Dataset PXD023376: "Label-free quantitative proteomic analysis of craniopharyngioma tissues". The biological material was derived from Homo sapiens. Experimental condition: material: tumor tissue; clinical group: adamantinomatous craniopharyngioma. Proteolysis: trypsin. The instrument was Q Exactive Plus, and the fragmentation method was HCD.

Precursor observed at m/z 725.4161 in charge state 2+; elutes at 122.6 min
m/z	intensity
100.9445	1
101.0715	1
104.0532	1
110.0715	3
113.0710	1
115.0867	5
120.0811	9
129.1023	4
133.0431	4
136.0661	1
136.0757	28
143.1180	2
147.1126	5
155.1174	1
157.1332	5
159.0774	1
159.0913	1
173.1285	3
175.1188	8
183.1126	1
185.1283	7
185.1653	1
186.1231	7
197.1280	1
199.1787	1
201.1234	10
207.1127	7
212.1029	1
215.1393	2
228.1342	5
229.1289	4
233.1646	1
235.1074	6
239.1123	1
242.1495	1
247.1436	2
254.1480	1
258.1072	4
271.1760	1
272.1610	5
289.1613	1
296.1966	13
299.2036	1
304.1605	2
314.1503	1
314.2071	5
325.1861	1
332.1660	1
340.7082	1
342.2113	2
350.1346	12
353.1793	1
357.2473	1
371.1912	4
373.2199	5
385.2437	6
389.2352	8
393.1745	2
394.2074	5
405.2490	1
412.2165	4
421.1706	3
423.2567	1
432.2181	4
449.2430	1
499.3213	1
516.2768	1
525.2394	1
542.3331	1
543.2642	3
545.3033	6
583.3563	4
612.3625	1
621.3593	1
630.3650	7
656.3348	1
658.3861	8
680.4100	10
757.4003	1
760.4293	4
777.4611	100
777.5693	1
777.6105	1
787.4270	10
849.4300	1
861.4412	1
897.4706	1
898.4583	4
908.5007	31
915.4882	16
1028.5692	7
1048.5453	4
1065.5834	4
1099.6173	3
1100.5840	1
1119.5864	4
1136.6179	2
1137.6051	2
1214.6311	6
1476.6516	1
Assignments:
777.4611  y7
908.5007  y8
296.1966  b3-H2O
201.1234  b2
680.4100  y6
175.1188  y1
389.2352  y7 2+
185.1283  internal LA
385.2437  b4
272.1610  internal SLA
157.1332  internal LA-CO
314.2071  b3
373.2199  y3
229.1289  internal AR[Deamidated]
1065.5834  y9
760.4293  y7-NH3
583.3563  y5
1119.5864  y10-NH3
173.1285  a2
342.2113  internal LAR[Deamidated]
1136.6179  y10
340.7082  y6 2+
183.1126  b2-H2O
357.2473  a4
405.2490  internal PPPL
104.0532  immonium M
254.1480  internal SLA-H2O
542.3331  b5
Top hit: LSLAR[Deamidated]MPPPLPTR (prob. 0.90)
PTMs: citrullination on R5 | Formula: C65H112N18O17S | Monoisotopic mass: 1448.8174 Da | From protein: Glial fibrillary acidic protein (GFAP, P14136) | Protein positions: 37-49 | Taxon: Homo sapiens | Order taken from the database: L1-S2, P9-L10, P11-T12